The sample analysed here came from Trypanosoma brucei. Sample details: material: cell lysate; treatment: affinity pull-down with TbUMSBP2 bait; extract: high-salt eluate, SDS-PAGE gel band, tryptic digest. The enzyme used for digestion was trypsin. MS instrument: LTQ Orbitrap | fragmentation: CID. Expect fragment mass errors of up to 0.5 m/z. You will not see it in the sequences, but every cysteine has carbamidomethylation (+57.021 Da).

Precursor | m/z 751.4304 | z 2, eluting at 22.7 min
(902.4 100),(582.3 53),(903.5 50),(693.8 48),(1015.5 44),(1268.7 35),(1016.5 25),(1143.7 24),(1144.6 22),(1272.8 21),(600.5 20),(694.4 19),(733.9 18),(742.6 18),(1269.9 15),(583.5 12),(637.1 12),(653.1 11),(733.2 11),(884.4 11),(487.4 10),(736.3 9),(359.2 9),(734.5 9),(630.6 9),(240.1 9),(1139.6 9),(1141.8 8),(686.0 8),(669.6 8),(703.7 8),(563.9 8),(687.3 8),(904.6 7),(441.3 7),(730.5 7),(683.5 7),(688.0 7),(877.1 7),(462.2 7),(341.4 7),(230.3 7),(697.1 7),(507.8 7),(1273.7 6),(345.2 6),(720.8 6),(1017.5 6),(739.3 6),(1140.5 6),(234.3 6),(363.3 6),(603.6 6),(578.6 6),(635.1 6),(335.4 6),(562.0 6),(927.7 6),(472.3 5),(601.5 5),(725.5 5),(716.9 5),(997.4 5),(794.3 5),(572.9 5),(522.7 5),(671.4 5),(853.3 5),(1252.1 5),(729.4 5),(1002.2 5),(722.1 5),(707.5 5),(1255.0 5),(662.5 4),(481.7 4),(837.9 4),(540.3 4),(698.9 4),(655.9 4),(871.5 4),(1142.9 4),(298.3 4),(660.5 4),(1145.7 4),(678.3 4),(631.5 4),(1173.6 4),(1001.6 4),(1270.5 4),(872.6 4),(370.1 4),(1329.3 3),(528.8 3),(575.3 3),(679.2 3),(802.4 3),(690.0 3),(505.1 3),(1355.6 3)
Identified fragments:
| m/z | ion |
|---|---|
| 234.3 | y2 |
| 363.3 | y3 |
| 462.2 | y4 |
| 575.3 | y5 |
| 902.4 | y8 |
| 1015.5 | y9 |
| 1143.7 | y10 |
| 1272.8 | y11 |
| 637.1 | y11++ |
| 230.3 | b2 |
| 359.2 | b3 |
| 487.4 | b4 |
| 600.5 | b5 |
| 927.7 | b8 |
| 1139.6 | b10 |
| 1268.7 | b11 |
| 345.2 | y3-H2O |
| 687.3 | y6-NH3 |
| 884.4 | y8-H2O |
| 582.3 | b5-H2O |
| 742.6 | prec-H2O++ |
| 601.5 | b5 isotope |
| 903.5 | y8 isotope |
| 1016.5 | y9 isotope |
| 1140.5 | b10 isotope |
| 1269.9 | b11 isotope |
| 1273.7 | y11 isotope |
Putative peptide: TKEKLPTELVESK
Probability correct: 99%
Chemical formula: C66H116N16O23; Bond coverage: 8 of 12